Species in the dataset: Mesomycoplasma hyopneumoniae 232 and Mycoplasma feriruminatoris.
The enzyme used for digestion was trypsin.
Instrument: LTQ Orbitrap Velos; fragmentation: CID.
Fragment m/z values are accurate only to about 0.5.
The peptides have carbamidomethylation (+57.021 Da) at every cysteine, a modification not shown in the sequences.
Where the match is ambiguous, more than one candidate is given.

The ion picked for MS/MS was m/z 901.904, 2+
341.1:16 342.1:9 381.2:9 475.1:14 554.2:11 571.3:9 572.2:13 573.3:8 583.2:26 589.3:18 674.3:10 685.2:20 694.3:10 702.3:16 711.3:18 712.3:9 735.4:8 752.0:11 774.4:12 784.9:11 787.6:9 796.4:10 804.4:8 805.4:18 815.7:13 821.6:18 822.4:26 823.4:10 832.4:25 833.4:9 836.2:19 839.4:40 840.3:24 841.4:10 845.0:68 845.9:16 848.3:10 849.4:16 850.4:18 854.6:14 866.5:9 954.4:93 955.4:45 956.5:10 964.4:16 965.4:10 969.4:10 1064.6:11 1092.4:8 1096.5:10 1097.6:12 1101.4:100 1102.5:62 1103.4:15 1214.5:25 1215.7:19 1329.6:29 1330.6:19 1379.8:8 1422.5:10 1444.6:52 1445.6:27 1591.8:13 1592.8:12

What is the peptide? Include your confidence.
NPFDDLFDQQSDYAK
Match confidence: 0.90
Alternatives: nothing close

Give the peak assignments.
b3-H2O 341.1, y3 381.2, b5-H2O 571.3, b5-NH3 572.2, y5 583.2, b5 589.3, a6 674.3, b6-NH3 685.2, y6-NH3 694.3, b6 702.3, y6 711.3, y6 isotope 712.3, y13++ 796.4, y7-NH3 822.4, y7-NH3 isotope 823.4, b7-NH3 832.4, b7-NH3 isotope 833.4, y7 839.4, y7 isotope 840.3, y14++ 845.0, b7 849.4, y8 954.4, y8 isotope 955.4, b8 964.4, b8 isotope 965.4, b9 1092.4, y9 1101.4, y9 isotope 1102.5, y10 1214.5, y10 isotope 1215.7, y11 1329.6, y11 isotope 1330.6, b12 1422.5, y12 1444.6, y12 isotope 1445.6, y13 1591.8, y13 isotope 1592.8

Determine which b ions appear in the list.
b5, b6, b7, b8, b9 and b12.

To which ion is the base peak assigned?
That peak, m/z 1101.4, is y9: the last 9 residues (FDQQSDYAK), charge 1+.

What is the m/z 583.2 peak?
You are looking at y5 at m/z 583.2, which corresponds to the last 5 residues (SDYAK), charge 1+.

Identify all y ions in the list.
y3, y5, y6, y7, y8, y9, y10, y11, y12, y13 and y14.